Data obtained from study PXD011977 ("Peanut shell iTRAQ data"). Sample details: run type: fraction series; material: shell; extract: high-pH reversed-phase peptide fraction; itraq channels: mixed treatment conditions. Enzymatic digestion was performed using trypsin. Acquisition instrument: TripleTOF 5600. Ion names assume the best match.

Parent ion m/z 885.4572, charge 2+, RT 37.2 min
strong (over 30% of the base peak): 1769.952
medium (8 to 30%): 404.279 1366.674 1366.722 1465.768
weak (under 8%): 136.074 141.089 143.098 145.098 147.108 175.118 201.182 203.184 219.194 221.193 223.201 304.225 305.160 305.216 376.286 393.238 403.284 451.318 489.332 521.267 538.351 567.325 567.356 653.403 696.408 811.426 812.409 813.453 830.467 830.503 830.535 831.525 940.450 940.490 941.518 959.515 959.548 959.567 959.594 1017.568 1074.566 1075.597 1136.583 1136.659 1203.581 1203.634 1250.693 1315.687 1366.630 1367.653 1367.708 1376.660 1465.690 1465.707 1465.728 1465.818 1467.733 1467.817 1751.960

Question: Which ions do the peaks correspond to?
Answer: b1 at 404.279; y11 at 1366.674; y8 at 959.515; y7 at 830.503; y1 at 175.118; y8-18 at 941.518; y10 at 1203.581; b4 at 811.426; b5 at 940.450; y9 at 1074.566; imm(Y) at 136.074; a1 at 376.286; y7-17 at 813.453; b7 at 1136.583; y2-17 at 305.160

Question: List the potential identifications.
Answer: [iTRAQ8plex]-VYEDEPVLQAFR
Match probability: 0.99
Close rivals: none

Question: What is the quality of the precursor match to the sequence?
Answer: From the calculated m/z, 885.4724, an error of -17.2 ppm follows.